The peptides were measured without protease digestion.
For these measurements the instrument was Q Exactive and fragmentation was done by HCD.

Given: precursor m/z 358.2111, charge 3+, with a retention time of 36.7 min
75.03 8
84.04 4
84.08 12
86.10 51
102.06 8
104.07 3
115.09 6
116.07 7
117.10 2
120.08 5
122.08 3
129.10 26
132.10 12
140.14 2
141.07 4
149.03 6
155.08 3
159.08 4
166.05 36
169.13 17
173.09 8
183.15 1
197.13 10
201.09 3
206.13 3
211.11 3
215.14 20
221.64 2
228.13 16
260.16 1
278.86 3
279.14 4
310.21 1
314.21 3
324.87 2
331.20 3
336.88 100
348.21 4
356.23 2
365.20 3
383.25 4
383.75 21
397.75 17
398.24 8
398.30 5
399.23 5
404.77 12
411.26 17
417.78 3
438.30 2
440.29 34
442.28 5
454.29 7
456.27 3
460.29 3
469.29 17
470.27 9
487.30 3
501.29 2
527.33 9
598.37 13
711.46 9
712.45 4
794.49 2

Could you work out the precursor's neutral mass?
Neutral mass: 1071.611 Da; formula: (m/z − 1.00728) × 3.

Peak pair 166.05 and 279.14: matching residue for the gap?
gap=113.09; residue=leucine or isoleucine (L/I); residue mass=113.08

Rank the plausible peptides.
AERIKPVLM[+15.9949]
Estimated probability: 99%

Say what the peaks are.
- 166.05: y1
- 279.14: y2
- 501.29: y8++
- 201.09: b2
- 470.27: b4
- 598.37: b5
- 348.21: b6++
- 794.49: b7
- 397.75: b7++
- 454.29: b8++
- 215.14: y2-CH4SO
- 314.21: y3-CH4SO
- 411.26: y4-CH4SO
- 469.29: y8-CH4SO++
- 173.09: a2
- 442.28: a4
- 336.88: prec-CH4SO+++
- 310.21: int PVL
- 438.30: int IKPV
- 527.33: int ERIK
- 84.04: Imm-E-H2O
- 84.08: Imm-K-NH3
- 86.10: Imm-L/I
- 102.06: Imm-E

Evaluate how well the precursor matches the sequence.
Theory gives m/z 358.2110; the error is then +0.4 ppm.

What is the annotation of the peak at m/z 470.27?
m/z 470.27 is due to b4, that is, the first 4 residues (AERI), charge 1+.

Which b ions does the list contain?
b2, b4, b5, b6, b7 and b8.

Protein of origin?
Elongation factor 2 (EEF2, P13639), residues 148 to 156.